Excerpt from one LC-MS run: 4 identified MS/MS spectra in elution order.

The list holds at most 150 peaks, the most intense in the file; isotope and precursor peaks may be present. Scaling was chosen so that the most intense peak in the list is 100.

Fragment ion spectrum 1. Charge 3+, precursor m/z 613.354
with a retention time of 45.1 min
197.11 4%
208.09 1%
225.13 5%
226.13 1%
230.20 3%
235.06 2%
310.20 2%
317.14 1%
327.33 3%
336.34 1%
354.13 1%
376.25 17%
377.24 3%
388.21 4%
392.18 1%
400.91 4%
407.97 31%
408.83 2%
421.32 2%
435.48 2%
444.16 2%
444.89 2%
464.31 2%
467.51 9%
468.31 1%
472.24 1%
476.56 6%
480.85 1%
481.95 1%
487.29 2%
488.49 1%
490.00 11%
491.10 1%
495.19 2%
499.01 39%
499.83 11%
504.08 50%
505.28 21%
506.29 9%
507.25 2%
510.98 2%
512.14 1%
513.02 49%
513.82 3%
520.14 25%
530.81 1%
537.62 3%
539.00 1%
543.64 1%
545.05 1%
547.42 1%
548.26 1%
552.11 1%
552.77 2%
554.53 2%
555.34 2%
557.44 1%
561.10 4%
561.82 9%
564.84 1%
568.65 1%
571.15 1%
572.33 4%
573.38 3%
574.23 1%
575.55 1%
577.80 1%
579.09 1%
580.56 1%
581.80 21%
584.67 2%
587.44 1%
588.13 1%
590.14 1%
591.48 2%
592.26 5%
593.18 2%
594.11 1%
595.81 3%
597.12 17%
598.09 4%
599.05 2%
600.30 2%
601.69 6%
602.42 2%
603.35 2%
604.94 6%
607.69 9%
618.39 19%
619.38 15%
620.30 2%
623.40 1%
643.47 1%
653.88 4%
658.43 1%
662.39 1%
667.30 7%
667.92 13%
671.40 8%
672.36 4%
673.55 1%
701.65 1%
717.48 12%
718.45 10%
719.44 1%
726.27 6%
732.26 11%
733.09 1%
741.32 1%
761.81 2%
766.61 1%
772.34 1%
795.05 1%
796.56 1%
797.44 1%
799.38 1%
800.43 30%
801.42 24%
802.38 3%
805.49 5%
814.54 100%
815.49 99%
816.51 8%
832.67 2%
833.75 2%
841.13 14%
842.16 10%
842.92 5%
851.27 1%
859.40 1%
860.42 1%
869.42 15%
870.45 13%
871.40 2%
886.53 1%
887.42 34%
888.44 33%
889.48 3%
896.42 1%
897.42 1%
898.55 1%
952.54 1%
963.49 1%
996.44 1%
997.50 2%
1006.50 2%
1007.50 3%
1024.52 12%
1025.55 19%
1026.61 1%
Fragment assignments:
- y1 +K[+229.1629], 376.25
- y2 +E, 505.28
- y3 +L, 618.39
- y4 +V, 717.48
- y5 +P, 814.54
- y5²⁺, 407.97
- y7²⁺ +SH, 520.14
- b2 +[+229.1629]-SA, 388.21
- b4 +PS, 572.33
- b5 +V, 671.40
- b6 +E, 800.43
- b6²⁺, 400.91
- b7 +S, 887.42
- b8 +H, 1024.52
- b8²⁺, 513.02
- b12²⁺, 732.26
- y6-H2O²⁺, 467.51
- b7-H2O, 869.42
- b8-H2O, 1006.50
- precursor-H2O³⁺, 607.69
- y1 13C, 377.24
- b5 13C, 672.36
Candidate sequences: {"[+229.1629]-SAPSVESHPVLEK[+229.1629]": "99%"}
Matched intensity: 40%
Cleavages seen: 10 of 12
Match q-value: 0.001
Stretches of unproven order: S1-A2, P3-S4

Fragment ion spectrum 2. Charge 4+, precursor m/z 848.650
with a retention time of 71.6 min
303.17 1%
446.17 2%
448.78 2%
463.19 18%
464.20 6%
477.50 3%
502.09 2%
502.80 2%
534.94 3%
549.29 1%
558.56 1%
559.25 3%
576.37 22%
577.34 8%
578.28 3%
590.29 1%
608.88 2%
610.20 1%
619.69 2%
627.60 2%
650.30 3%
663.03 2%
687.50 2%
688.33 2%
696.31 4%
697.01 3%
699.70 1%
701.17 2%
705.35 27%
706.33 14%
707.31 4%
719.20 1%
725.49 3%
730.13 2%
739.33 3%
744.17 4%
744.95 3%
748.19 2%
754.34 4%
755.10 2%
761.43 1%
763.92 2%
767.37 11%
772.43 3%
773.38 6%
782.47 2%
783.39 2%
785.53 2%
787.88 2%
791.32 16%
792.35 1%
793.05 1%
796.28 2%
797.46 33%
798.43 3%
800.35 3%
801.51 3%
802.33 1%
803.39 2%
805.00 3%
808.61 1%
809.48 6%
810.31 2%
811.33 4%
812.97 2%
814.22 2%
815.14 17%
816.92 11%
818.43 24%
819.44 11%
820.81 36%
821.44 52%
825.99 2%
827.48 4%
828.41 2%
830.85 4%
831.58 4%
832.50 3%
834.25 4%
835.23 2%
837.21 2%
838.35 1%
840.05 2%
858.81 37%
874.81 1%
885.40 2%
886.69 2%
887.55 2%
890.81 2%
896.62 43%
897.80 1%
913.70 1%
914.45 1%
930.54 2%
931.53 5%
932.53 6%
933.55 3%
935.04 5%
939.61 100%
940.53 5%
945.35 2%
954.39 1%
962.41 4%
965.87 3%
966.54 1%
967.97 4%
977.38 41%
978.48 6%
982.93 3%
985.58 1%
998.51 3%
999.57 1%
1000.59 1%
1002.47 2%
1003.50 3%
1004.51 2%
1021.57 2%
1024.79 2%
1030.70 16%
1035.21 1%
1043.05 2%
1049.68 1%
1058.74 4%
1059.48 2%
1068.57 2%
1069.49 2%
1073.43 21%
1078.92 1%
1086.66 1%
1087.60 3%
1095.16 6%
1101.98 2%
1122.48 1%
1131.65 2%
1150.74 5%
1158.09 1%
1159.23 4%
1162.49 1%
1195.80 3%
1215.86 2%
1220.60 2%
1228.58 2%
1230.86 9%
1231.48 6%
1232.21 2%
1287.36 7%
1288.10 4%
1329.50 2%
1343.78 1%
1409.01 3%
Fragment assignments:
- y3 +C[+57.0215]QR, 463.19
- y4 +I, 576.37
- y5 +E, 705.35
- y6 +L, 818.43
- y7 +L, 931.53
- y8 +A, 1002.47
- b5, 767.37
- b6 +E, 896.62
- b22³⁺, 797.46
- b23²⁺ +A, 1230.86
- b23³⁺, 820.81
- b24³⁺ +L, 858.81
- y4-NH3, 559.25
- y5-NH3, 688.33
- b22-H2O³⁺ or b22-NH3³⁺, 791.32
- y3 13C, 464.20
- y4 13C, 577.34
- y5 13C, 706.33
- y6 13C, 819.44
- b6 13C, 897.80
Candidate sequences: {"[+229.1629]-SHAELEGN[+0.9840]GEHPEAPGSGEGSEALLEIC[+57.0215]QR isolated at M+1": "90%"}
Matched intensity: 37%
Cleavages seen: 8 of 29
Stretches of unproven order: S1-L5, G7-E22, C28-R30

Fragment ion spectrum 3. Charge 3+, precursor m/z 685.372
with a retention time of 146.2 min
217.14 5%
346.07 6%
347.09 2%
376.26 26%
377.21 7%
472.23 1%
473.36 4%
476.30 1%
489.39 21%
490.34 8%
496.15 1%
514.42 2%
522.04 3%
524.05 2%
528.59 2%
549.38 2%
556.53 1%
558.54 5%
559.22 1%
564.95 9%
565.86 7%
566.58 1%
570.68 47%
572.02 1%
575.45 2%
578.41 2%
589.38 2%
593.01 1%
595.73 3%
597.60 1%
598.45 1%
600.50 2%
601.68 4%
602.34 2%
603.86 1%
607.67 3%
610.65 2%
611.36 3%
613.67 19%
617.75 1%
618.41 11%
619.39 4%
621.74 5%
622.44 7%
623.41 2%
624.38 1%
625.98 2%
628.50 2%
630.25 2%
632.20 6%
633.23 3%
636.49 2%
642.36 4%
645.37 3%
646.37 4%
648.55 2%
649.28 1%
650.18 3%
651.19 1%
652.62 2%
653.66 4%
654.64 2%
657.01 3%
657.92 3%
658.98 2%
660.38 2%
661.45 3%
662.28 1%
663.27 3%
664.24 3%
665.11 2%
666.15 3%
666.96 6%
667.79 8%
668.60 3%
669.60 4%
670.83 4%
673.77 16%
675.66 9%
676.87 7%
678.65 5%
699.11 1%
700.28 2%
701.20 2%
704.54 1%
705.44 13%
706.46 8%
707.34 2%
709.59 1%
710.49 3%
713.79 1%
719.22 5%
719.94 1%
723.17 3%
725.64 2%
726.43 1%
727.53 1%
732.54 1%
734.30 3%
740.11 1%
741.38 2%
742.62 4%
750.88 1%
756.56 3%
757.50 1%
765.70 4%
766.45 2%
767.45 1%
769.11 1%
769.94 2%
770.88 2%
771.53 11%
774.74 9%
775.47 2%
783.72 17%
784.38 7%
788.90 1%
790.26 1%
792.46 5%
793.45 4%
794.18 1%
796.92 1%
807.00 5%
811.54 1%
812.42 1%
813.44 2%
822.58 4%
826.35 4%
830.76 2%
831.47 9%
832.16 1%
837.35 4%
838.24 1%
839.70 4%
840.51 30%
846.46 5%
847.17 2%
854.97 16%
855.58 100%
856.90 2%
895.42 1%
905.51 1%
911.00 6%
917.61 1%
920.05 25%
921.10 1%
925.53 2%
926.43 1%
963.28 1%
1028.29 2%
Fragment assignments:
- y1 +K[+229.1629], 376.26
- y2 +L, 489.39
- y3 +E, 618.41
- y4 +S, 705.44
- y5 +S, 792.46
- y14²⁺, 854.97
- y14³⁺, 570.68
- b2 +SE, 217.14
- b3 +E, 346.07
- b13²⁺, 675.66
- b15²⁺ +SE, 783.72
- y15³⁺ or y9-NH3²⁺, 613.67
- y1 13C, 377.21
- y2 13C, 490.34
- y3 13C, 619.39
Candidate sequences: {"SEEPAGQILSHLSSELK[+229.1629]": "99%"}
Matched intensity: 29%
Cleavages seen: 7 of 16
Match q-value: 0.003
Stretches of unproven order: S1-E2, P4-L12

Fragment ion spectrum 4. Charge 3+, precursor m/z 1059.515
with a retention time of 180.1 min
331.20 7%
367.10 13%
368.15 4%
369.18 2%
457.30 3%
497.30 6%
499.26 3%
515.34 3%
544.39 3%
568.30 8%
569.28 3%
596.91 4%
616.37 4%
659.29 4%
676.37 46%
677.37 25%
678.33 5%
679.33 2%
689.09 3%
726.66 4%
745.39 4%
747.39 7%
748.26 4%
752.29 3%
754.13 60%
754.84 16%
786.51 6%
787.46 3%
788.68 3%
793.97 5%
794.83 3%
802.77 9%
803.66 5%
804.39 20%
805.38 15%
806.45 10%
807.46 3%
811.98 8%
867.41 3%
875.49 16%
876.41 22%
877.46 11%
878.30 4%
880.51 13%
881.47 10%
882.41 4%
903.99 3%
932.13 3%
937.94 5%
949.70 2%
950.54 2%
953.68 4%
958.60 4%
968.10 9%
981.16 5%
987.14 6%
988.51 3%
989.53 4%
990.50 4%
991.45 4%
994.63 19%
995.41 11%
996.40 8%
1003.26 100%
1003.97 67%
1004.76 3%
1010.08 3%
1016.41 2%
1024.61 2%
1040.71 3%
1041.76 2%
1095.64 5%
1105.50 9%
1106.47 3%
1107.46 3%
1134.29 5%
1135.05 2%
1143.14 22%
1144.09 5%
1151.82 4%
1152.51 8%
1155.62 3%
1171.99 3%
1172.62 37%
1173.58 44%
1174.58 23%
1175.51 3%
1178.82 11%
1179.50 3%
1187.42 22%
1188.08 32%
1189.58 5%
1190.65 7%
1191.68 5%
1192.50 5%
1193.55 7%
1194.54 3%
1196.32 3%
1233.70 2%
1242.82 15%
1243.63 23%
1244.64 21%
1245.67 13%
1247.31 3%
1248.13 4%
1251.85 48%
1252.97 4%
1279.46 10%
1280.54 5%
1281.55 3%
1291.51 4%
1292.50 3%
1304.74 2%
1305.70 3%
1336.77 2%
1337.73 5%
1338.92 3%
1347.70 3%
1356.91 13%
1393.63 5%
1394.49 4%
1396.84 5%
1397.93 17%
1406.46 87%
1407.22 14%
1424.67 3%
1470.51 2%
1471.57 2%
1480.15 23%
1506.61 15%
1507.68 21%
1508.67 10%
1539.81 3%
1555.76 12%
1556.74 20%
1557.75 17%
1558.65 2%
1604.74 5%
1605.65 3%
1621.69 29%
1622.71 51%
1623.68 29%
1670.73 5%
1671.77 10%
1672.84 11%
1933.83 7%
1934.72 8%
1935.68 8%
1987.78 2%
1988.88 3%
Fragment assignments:
- y3 +FSN, 367.10
- y6 +PLV, 676.37
- y7 +Q, 804.39
- y8 +A, 875.49
- y9 +L, 988.51
- y11 +PS, 1172.62
- y12 +A, 1243.63
- y15 +PSQ, 1555.76
- y16 +D, 1670.73
- b1 +[+229.1629]-T, 331.20
- b3 +PS, 515.34
- b4 +T, 616.37
- b5 +M, 747.39
- b6 +E, 876.41
- b7 +N, 990.50
- b8 +D, 1105.50
- b10 +SS, 1279.46
- b11 +N, 1393.63
- b12 +L, 1506.61
- b12²⁺, 754.13
- b13 +D, 1621.69
- b16 +PSQ, 1933.83
- b17²⁺ +A, 1003.26
- b21²⁺, 1187.42
- y6-NH3, 659.29
- y11-NH3, 1155.62
- b3-H2O, 497.30
- y3 13C, 368.15
- y6 13C, 677.37
- b5 13C, 748.26
- b6 13C, 877.46
- b8 13C, 1106.47
- y12 13C, 1244.64
- b10 13C, 1280.54
- b11 13C, 1394.49
- b16 13C, 1934.72
Candidate sequences: {"[+229.1629]-TPSTMENDSSNLDPSQAPSLAQPLVFSN": "99%"}
Matched intensity: 36%
Cleavages seen: 18 of 27
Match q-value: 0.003
Stretches of unproven order: P2-S3, P14-Q16, P18-S19, P23-V25, F26-N28

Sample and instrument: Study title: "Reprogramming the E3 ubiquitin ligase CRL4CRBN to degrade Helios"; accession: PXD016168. Species sampled: Homo sapiens. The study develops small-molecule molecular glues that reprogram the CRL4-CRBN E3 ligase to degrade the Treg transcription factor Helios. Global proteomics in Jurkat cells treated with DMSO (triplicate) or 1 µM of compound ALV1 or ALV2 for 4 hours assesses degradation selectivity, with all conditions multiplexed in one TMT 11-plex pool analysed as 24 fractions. Experimental condition: run type: fraction series; strain: Jurkat; material: cells; health: T-cell acute lymphoblastic leukemia cell line; time: 4 hours; tmt channels: vehicle (DMSO) x3, ALV1 1 µM, ALV2 1 µM; fraction: 2. The proteins were cleaved with trypsin. Peptides were fragmented with CID and the spectra were recorded on Orbitrap Fusion Lumos. Expect fragment mass errors of up to 0.5 m/z.